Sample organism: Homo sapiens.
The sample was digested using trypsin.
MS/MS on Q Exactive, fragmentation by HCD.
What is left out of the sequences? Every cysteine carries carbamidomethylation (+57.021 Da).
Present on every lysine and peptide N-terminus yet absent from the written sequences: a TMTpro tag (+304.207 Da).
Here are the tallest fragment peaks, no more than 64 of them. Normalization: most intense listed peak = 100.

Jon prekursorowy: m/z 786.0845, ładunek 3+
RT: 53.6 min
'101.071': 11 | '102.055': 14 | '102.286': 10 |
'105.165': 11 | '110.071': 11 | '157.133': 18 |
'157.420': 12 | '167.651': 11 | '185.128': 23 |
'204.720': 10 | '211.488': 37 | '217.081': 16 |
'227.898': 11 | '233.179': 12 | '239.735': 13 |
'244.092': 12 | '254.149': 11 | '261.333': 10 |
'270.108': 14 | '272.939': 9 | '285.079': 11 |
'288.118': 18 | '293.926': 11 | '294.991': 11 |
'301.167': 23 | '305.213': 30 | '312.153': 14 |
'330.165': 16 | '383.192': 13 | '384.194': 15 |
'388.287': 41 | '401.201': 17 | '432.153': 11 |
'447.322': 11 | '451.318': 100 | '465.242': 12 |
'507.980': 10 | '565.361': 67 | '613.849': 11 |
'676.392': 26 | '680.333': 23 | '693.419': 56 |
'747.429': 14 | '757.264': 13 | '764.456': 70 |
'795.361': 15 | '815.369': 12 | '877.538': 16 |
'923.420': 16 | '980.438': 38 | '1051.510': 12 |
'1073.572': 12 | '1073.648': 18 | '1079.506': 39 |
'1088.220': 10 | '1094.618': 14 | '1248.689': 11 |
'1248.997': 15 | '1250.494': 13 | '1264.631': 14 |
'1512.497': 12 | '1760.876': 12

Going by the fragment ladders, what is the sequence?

With m/z 786.0845 and charge 3+, the precursor has a neutral mass of 2355.232 Da.

The y ladder begins at 19.018 (water plus a proton) and is read from the C-terminus:
y1 451.318: +432.300 = K(+304.21)
y2 565.361: +114.043 = N
y3 693.419: +128.058 = Q
y4 764.456: +71.037 = A
y5 877.538: +113.082 = L/I
From the last y ion to the whole peptide (MH+): 1478.70 = an unassigned stretch

b series | from N-terminus | start H+ (1.007):
b1 465.242: +464.235 = C(+57.02) with the terminal +304.21
b3 680.333: +215.091 = perhaps N + T, or Q + S (order unknown)
b4 795.361: +115.028 = D
b5 923.420: +128.059 = Q
b6 980.438: +57.018 = G
b7 1079.506: +99.068 = V

Given the precursor mass, the b ion at 1079.506 and the y ion at 877.538 break bonds that are 400.20 apart: an unassigned stretch

What the steps support is C<215.091>DQGV<400.20>LAQNK; they leave the rest open. Any L could be I.

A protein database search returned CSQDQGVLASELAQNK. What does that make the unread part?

SQ weighs 215.091, for the gap of 215.091.
LASE weighs 400.196, for the gap of 400.20.
Total: 2355.235 Da calculated, 2355.232 Da from the precursor.

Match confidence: confident
Ion assignments:
y1: 451.318
y4: 764.456
y2: 565.361
y3: 693.419
b7: 1079.506
b6: 980.438
tag ion: 305.213
y3-17: 676.392
b3: 680.333
int LA: 185.128
int LA-28: 157.133
int ASE: 288.118
int LASE: 401.201
y5: 877.538
b5: 923.420
int SE: 217.081
int SEL: 330.165
b4: 795.361
imm E: 102.055
y4-17: 747.429
int ASE-18: 270.108
int SEL-18: 312.153
b1: 465.242
int QD: 244.092
a7: 1051.510
imm Q: 101.071